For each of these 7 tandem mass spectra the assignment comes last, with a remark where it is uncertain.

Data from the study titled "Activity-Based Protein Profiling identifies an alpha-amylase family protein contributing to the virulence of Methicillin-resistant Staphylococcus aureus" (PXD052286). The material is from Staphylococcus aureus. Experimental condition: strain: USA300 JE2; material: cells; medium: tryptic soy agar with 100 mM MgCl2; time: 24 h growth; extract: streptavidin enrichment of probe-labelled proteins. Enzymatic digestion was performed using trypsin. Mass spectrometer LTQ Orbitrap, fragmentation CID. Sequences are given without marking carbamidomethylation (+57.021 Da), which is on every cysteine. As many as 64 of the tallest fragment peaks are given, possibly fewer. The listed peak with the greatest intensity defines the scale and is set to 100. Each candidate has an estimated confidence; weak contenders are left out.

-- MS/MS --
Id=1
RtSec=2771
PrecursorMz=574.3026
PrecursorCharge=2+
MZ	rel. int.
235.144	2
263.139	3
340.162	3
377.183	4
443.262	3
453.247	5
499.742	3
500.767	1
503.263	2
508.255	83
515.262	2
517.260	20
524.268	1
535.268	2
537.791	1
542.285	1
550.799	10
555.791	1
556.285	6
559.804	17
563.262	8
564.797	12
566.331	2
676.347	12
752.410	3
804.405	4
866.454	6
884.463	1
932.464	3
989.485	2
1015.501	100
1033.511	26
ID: not identified

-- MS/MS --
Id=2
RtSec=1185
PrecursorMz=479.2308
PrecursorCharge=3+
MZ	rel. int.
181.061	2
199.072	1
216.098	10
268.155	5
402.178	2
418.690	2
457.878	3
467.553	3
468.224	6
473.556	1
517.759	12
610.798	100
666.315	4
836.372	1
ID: no peptide assigned

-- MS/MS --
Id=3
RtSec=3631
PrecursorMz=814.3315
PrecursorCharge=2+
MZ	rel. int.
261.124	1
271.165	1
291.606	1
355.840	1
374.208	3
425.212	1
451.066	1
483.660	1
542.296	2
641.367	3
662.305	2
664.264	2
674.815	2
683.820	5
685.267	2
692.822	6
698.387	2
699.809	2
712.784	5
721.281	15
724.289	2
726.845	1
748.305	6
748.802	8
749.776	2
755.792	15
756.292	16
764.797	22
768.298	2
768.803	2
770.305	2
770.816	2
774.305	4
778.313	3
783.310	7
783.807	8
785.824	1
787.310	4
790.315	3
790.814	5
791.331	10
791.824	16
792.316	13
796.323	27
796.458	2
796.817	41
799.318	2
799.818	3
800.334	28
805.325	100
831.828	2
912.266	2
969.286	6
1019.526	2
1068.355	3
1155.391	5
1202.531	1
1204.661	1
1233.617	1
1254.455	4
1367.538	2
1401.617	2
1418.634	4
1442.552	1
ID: no peptide assigned

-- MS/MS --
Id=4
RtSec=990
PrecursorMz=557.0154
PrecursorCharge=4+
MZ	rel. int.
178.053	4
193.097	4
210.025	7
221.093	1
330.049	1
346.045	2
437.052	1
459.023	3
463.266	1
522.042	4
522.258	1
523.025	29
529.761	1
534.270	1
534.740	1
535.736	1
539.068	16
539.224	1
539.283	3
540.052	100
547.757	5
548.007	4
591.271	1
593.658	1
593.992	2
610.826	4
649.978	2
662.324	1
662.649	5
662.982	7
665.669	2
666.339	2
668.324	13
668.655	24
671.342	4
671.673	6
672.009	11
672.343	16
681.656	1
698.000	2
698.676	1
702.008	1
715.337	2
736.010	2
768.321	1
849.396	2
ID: not identified

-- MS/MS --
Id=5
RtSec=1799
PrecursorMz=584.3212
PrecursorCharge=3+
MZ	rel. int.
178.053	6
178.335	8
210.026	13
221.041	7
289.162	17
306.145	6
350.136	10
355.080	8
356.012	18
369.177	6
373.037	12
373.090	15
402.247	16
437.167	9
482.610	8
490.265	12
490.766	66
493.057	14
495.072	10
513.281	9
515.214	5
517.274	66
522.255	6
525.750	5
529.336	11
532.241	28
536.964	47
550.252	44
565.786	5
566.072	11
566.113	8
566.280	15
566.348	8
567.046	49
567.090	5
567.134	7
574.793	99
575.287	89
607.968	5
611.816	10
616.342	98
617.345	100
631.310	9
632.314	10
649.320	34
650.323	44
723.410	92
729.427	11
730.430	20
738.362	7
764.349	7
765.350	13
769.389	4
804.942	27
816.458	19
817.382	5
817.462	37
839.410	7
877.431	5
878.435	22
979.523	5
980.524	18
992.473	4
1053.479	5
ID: AAYPINHIDNIVVPSK
Confidence in the match: very low, 25%
Other candidates: none of these (moderate, 75%)
Annotation:
b3	306.145
y13+++	482.610
y5	529.336
y14+++	536.964
b11++	611.816
y13++	723.410
y14++	804.942

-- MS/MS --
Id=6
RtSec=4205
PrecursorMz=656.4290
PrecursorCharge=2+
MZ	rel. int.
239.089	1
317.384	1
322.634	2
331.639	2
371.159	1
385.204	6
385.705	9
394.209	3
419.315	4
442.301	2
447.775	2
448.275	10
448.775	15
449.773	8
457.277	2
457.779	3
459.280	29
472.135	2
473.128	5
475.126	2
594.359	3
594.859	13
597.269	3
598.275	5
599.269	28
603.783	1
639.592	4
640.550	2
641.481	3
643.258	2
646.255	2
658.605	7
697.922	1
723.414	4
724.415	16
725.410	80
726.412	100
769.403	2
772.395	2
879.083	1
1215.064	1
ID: no peptide assigned

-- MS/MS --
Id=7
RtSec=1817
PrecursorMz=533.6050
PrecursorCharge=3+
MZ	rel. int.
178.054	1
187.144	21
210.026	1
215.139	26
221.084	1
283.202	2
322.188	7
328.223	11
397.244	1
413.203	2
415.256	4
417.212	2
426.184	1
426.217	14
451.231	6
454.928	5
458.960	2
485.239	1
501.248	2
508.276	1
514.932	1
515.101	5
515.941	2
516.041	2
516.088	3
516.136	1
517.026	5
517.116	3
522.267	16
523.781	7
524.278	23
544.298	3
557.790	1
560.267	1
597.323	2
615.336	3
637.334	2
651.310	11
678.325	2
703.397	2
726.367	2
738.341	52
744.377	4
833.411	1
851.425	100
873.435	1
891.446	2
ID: GAQDIIAEQISDNPK
Confidence in the match: low, 45%
Other candidates: none of these (low, 55%)
Annotation:
b5	485.239
y9++	501.248
y10++	557.790
y5	560.267